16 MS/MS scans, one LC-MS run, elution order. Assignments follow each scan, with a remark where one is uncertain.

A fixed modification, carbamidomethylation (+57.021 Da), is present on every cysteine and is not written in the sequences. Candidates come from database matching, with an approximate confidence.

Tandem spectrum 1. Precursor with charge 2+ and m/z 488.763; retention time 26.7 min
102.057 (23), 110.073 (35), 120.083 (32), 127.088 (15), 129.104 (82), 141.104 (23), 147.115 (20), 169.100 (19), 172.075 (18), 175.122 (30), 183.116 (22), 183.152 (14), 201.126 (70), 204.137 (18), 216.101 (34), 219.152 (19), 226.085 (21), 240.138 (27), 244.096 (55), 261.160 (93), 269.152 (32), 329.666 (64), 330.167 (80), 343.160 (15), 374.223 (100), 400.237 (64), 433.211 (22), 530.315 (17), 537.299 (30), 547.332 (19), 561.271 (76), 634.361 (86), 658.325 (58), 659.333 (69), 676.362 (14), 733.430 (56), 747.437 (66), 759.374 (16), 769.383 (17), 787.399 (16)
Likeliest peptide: NEVSTATVR, probability 0.90
Formula: C39H69N13O16
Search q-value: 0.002
Interpreted peaks: [(102.057, "Imm-E"), (175.122, "y1+"), (216.101, "a2+"), (226.085, "b2-H2O+"), (244.096, "b2+"), (547.332, "y5+"), (634.361, "y6+"), (733.430, "y7+")]

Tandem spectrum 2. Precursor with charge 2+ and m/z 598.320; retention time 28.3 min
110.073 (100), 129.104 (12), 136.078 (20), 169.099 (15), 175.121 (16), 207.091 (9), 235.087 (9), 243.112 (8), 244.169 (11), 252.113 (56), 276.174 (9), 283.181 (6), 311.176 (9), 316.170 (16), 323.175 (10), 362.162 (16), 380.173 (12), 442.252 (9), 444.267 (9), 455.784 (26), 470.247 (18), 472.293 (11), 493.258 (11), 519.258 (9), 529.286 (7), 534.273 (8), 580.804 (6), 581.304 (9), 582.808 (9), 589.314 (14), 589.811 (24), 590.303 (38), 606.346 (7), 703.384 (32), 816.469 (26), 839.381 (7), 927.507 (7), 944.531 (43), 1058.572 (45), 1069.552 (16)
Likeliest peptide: HNQLLATNER, probability 0.99
Formula: C49H82N18O17
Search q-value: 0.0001
Interpreted peaks: [(110.073, "Imm-H"), (175.121, "y1+"), (235.087, "b2-NH3+"), (243.112, "int NQ"), (252.113, "b2+"), (362.162, "b3-H2O+"), (380.173, "b3+"), (493.258, "b4+"), (519.258, "y4+"), (589.314, "prec-H2O++"), (589.811, "prec-NH3++"), (590.303, "y5+"), (606.346, "b5+"), (703.384, "y6+"), (816.469, "y7+"), (927.507, "y8-NH3+"), (944.531, "y8+"), (1058.572, "y9+")]

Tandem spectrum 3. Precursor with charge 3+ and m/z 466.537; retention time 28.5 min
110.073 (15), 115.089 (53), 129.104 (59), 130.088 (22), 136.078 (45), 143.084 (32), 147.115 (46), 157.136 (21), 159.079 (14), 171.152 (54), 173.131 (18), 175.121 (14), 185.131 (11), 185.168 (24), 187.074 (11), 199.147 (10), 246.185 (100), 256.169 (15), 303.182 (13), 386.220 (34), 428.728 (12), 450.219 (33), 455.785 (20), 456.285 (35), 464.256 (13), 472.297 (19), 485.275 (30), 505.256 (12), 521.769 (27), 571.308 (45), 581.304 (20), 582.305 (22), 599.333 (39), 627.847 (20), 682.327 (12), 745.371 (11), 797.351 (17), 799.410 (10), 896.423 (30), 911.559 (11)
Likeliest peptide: MM[Oxidation]HGFNDVQM[Oxidation]R, probability 0.40; or M[Oxidation]MHGFNDVQM[Oxidation]R, probability 0.20
Positional isomers that this scan does not fully resolve.
Interpreted peaks (top candidate): [(110.073, "Imm-H"), (175.121, "y1+"), (450.219, "y3+")]

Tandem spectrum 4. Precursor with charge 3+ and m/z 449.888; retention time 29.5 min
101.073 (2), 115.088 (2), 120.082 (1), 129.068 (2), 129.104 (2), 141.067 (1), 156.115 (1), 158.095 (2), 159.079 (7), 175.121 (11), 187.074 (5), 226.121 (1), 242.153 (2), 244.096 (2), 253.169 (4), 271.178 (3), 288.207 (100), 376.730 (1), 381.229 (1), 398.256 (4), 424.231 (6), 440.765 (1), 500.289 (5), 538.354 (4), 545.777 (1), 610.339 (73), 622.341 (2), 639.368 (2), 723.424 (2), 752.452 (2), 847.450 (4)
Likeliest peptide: DAADGAPQFGDRK, probability 0.90
Formula: C56H86N18O21
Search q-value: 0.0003
Interpreted peaks: [(101.073, "Imm-Q"), (120.082, "Imm-F"), (129.104, "y1-H2O+"), (159.079, "a2+"), (187.074, "b2+"), (424.231, "y7++"), (545.777, "y10++"), (622.341, "y5+"), (847.450, "y7+")]

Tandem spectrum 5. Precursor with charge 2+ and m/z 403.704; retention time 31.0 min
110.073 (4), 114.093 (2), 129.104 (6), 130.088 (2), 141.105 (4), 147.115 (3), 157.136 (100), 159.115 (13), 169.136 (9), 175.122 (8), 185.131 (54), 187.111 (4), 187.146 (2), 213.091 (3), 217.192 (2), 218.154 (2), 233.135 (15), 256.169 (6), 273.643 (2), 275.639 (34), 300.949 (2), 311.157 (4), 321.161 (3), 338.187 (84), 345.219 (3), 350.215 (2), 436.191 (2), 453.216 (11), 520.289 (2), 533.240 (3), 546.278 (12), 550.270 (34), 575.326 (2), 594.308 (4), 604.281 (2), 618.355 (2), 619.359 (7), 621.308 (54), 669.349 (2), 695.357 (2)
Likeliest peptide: M[Oxidation]IPGMNK, probability 0.80
Interpreted peaks: [(130.088, "y1-NH3+"), (147.115, "y1+"), (233.135, "a2+"), (273.643, "y5++"), (546.278, "y5+")]

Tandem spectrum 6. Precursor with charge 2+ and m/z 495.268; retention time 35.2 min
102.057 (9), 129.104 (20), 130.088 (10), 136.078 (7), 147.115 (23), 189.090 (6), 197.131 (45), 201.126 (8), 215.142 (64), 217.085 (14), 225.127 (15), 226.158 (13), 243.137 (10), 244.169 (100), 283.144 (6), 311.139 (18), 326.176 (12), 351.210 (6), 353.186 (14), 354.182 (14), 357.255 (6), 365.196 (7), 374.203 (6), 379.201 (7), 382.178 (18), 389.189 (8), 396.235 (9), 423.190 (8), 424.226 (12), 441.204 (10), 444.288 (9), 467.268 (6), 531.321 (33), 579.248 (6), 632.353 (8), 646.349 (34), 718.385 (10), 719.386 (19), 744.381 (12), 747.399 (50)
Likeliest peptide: ELTDSSLPK, probability 0.99
Formula: C42H72N10O17
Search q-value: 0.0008
Interpreted peaks: [(102.057, "a1+"), (129.104, "y1-H2O+"), (130.088, "y1-NH3+"), (147.115, "y1+"), (189.090, "int TD-CO"), (201.126, "int SL"), (215.142, "a2+"), (217.085, "int TD"), (225.127, "b2-H2O+"), (226.158, "y2-H2O+"), (243.137, "b2+"), (244.169, "y2+"), (326.176, "b3-H2O+"), (357.255, "y3+"), (365.196, "y7-H2O++"), (374.203, "y7++"), (441.204, "b4-H2O+"), (444.288, "y4+"), (531.321, "y5+"), (646.349, "y6+"), (747.399, "y7+")]

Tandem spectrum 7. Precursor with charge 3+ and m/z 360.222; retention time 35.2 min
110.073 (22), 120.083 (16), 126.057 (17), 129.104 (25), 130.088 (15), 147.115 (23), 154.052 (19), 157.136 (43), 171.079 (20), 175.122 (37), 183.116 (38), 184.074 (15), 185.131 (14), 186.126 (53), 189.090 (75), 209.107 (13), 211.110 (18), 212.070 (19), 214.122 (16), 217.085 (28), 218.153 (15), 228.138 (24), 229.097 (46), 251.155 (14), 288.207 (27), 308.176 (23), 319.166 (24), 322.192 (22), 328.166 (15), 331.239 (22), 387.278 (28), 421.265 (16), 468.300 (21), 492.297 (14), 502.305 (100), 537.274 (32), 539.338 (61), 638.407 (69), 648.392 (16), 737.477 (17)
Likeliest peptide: LNNVVAHLAK, probability 0.99
Formula: C48H83N15O13
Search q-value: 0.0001
Interpreted peaks: [(110.073, "Imm-H"), (129.104, "y1-H2O+"), (130.088, "y1-NH3+"), (147.115, "y1+"), (211.110, "b2-NH3+"), (218.153, "y2+"), (228.138, "b2+"), (308.176, "int VAH"), (322.192, "int AHL"), (328.166, "int NNV"), (331.239, "y3+"), (421.265, "int VAHL"), (468.300, "y4+"), (539.338, "y5+"), (638.407, "y6+"), (737.477, "y7+")]

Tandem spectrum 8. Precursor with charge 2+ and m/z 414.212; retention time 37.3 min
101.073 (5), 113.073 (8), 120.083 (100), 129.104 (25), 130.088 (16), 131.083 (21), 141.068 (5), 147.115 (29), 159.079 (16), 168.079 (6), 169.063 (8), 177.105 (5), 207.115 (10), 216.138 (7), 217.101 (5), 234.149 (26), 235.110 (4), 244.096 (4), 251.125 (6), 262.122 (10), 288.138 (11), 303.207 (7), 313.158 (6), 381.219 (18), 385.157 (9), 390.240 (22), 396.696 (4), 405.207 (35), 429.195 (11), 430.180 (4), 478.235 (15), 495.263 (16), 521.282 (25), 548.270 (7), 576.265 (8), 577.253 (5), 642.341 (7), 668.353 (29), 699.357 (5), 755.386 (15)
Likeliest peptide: QGFNFSK, probability 0.99
Formula: C38H54N10O11
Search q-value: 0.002
Interpreted peaks: [(101.073, "a1+"), (120.083, "Imm-F"), (129.104, "y1-H2O+"), (130.088, "y1-NH3+"), (147.115, "y1+"), (168.079, "b2-H2O+"), (169.063, "b2-NH3+"), (207.115, "int FS-CO"), (216.138, "y2-H2O+"), (217.101, "int FS-H2O"), (234.149, "y2+"), (235.110, "int FS"), (262.122, "int FN"), (313.158, "y5-NH3++"), (381.219, "y3+"), (405.207, "prec-H2O++"), (429.195, "b4-H2O+"), (430.180, "b4-NH3+"), (478.235, "y4-NH3+"), (495.263, "y4+"), (576.265, "b5-H2O+"), (577.253, "b5-NH3+"), (699.357, "y6+")]
Likely interfering peptide: ASFMSGVK, 2+, precursor 413.72. Ions: b2+ 159.079, y3+ 303.207, y4+ 390.240, y5+ 521.282, y6+ 668.353, y7+ 755.386

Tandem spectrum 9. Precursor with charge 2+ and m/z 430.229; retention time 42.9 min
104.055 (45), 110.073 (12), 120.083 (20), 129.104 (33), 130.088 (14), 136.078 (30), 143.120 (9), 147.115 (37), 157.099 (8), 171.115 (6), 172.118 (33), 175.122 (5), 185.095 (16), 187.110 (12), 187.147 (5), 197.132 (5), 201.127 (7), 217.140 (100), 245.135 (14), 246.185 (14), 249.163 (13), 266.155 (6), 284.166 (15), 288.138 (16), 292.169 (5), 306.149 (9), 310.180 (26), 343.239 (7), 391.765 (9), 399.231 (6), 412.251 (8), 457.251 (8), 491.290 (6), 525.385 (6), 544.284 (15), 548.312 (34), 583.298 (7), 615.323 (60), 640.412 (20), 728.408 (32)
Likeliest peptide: MLASFYK, probability 0.99
Formula: C41H62N8O10S
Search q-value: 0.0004
Interpreted peaks: [(104.055, "Imm-M"), (120.083, "Imm-F"), (129.104, "y1-H2O+"), (130.088, "y1-NH3+"), (136.078, "Imm-Y"), (147.115, "y1+"), (217.140, "a2+"), (245.135, "b2+"), (288.138, "int ASF-H2O"), (292.169, "y2-H2O+"), (306.149, "int ASF"), (310.180, "y2+"), (457.251, "y3+"), (544.284, "y4+"), (615.323, "y5+"), (728.408, "y6+")]
Likely interfering peptide: KLIGIDVGGTSVK, 3+, precursor 429.60. Ions: y2+ 246.185, y5+ 491.290, b5+ 525.385, y6+ 548.312, b6+ 640.412

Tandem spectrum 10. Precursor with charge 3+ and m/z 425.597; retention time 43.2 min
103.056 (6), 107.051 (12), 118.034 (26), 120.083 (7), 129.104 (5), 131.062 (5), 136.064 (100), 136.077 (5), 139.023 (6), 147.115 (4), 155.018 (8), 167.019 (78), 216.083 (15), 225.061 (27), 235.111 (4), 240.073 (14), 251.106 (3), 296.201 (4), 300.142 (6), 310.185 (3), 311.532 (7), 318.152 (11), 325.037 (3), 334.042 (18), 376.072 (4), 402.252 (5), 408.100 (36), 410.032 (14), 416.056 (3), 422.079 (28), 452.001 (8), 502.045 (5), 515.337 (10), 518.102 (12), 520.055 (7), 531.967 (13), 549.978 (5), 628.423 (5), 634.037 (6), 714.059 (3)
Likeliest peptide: YKNQILLLNR, probability 0.90
Formula: C58H99N17O15
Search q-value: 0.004
Interpreted peaks: [(136.077, "Imm-Y"), (402.252, "y3+"), (515.337, "y4+"), (628.423, "y5+")]

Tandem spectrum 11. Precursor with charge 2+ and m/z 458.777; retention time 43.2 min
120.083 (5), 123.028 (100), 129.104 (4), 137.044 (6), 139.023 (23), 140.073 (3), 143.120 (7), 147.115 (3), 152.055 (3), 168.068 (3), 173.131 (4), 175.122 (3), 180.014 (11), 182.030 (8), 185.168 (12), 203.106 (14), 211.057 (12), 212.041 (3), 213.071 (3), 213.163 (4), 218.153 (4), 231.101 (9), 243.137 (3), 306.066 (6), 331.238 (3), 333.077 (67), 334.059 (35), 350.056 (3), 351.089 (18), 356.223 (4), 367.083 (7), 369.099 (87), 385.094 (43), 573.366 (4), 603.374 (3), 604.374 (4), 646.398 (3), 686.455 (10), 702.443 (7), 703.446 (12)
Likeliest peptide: TELEIIAK, probability 0.90
Formula: C41H73N9O14
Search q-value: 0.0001
Interpreted peaks: [(129.104, "y1-H2O+"), (147.115, "y1+"), (203.106, "a2+"), (218.153, "y2+"), (231.101, "b2+"), (331.238, "y3+"), (573.366, "y5+"), (686.455, "y6+")]

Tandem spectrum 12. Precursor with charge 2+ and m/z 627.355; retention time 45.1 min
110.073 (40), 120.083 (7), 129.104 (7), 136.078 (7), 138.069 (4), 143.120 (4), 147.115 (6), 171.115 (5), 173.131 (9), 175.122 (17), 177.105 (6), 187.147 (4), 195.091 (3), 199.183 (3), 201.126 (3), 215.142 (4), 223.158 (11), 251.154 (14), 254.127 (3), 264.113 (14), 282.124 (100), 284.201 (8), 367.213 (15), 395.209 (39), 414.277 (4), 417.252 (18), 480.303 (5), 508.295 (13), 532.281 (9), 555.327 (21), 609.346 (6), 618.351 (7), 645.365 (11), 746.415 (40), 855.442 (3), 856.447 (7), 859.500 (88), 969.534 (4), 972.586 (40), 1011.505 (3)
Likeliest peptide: SGHILTLDIER, probability 0.99
Formula: C54H92N16O18
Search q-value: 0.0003
Interpreted peaks: [(110.073, "Imm-H"), (175.122, "y1+"), (187.147, "int LT-CO"), (195.091, "int GH"), (215.142, "int LT"), (223.158, "int HI-CO"), (251.154, "int HI"), (254.127, "a3+"), (264.113, "b3-H2O+"), (282.124, "b3+"), (367.213, "a4+"), (395.209, "b4+"), (417.252, "y3+"), (480.303, "a5+"), (508.295, "b5+"), (532.281, "y4+"), (555.327, "y9++"), (609.346, "b6+"), (618.351, "prec-H2O++"), (645.365, "y5+"), (746.415, "y6+"), (859.500, "y7+"), (972.586, "y8+")]

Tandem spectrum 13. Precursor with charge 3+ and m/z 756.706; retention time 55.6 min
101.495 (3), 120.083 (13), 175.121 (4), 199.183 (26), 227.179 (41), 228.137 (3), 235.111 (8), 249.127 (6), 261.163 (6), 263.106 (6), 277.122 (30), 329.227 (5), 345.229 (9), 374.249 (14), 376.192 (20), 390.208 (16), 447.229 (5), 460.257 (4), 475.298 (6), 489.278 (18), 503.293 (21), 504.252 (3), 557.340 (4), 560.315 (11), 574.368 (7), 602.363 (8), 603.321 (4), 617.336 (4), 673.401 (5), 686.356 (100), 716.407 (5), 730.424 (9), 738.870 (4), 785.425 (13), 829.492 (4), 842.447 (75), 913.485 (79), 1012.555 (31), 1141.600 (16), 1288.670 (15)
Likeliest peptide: DFVDMALPEDRPEMLQYAK, probability 0.60
Interpreted peaks: [(120.083, "Imm-F"), (235.111, "a2+"), (263.106, "b2+"), (738.870, "y12++")]

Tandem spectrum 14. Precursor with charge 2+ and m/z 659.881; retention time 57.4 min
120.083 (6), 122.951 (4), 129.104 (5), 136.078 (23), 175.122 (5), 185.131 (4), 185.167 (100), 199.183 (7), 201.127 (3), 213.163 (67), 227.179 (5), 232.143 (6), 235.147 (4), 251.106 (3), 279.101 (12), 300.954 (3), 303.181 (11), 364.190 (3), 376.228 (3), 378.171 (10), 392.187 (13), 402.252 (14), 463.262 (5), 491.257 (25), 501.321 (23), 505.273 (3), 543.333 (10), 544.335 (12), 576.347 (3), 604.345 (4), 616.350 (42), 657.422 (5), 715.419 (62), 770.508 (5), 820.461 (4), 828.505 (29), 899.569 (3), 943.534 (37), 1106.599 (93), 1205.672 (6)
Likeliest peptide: IVYDIVDVVAGR, probability 0.99
Formula: C60H99N15O18
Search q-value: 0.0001
Interpreted peaks: [(136.078, "Imm-Y"), (175.122, "y1+"), (185.167, "a2+"), (213.163, "b2+"), (232.143, "y2+"), (251.106, "int YD-CO"), (279.101, "int YD"), (303.181, "y3+"), (376.228, "b3+"), (378.171, "int VYD"), (392.187, "int YDI"), (402.252, "y4+"), (463.262, "y9-H2O++"), (491.257, "b4+"), (501.321, "y5+"), (576.347, "a5+"), (604.345, "b5+"), (616.350, "y6+"), (715.419, "y7+"), (828.505, "y8+"), (943.534, "y9+"), (1106.599, "y10+"), (1205.672, "y11+")]

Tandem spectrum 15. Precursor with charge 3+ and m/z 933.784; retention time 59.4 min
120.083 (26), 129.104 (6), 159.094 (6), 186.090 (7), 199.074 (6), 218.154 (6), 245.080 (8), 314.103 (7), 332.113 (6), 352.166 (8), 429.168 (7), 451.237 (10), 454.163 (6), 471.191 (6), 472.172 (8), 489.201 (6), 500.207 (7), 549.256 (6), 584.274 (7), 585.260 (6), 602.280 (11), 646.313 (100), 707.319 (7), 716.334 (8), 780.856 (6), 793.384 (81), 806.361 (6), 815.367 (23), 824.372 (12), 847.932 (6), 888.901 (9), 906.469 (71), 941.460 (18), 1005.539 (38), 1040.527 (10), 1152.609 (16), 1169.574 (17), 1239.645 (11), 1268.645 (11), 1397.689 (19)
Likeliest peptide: QGSSELGKWDDLDESFVLFPSDEAK, probability 0.99
Formula: C124H183N29O45
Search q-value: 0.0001
Interpreted peaks: [(120.083, "Imm-F"), (129.104, "y1-H2O+"), (159.094, "Imm-W"), (186.090, "b2+"), (218.154, "y2+"), (245.080, "int DE"), (314.103, "int DES-H2O"), (332.113, "int DES"), (429.168, "int PSDE"), (471.191, "b5-H2O+"), (472.172, "b5-NH3+"), (489.201, "b5+"), (500.207, "int PSDEA"), (549.256, "y5+"), (584.274, "b6-H2O+"), (585.260, "b6-NH3+"), (602.280, "b6+"), (646.313, "y6+"), (716.334, "b13++"), (780.856, "b14++"), (793.384, "y7+"), (815.367, "b15-H2O++"), (824.372, "b15++"), (888.901, "b16-H2O++"), (906.469, "y8+"), (1005.539, "y9+"), (1152.609, "y10+"), (1169.574, "b21++"), (1239.645, "y11+")]
Likely interfering peptide: GNPTVEVEVFTEAGGFGR, 2+, precursor 933.47. Ions: y9+ 941.460, y10+ 1040.527, y12+ 1268.645, y13+ 1397.689

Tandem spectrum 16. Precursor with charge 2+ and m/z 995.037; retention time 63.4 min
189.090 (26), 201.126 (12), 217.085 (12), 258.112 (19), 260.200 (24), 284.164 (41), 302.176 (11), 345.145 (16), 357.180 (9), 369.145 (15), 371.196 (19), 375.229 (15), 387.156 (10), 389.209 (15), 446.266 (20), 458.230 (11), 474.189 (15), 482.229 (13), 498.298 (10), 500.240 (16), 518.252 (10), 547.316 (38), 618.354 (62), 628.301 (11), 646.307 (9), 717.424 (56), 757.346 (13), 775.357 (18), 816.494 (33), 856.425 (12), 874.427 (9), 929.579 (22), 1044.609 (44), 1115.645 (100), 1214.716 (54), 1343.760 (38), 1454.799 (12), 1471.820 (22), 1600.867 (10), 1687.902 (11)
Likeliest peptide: TSLSEQEVADLVVATADLK, probability 0.99
Formula: C85H145N21O33
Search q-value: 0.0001
Interpreted peaks: [(189.090, "b2+"), (201.126, "int SL"), (217.085, "int SE"), (258.112, "int EQ"), (260.200, "y2+"), (284.164, "b3-H2O+"), (302.176, "b3+"), (345.145, "int SEQ"), (357.180, "int QEV"), (369.145, "int EQE-H2O"), (371.196, "b4-H2O+"), (375.229, "y3+"), (387.156, "int EQE"), (389.209, "b4+"), (446.266, "y4+"), (458.230, "int LSEQ"), (474.189, "int SEQE"), (500.240, "b5-H2O+"), (518.252, "b5+"), (547.316, "y5+"), (618.354, "y6+"), (628.301, "b6-H2O+"), (646.307, "b6+"), (717.424, "y7+"), (757.346, "b7-H2O+"), (775.357, "b7+"), (816.494, "y8+"), (874.427, "b8+"), (929.579, "y9+"), (1044.609, "y10+"), (1115.645, "y11+"), (1214.716, "y12+"), (1343.760, "y13+"), (1454.799, "y14-NH3+"), (1471.820, "y14+"), (1600.867, "y15+"), (1687.902, "y16+")]

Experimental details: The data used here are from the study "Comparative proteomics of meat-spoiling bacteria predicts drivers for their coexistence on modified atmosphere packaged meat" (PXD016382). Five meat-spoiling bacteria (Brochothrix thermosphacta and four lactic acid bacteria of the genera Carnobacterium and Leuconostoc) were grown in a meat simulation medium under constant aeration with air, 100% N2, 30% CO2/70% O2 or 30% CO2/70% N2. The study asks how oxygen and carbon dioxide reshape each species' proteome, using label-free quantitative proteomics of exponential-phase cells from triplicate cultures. Peptides were generated by digestion with trypsin. Fragment spectra were generated by HCD and measured on Q Exactive HF-X.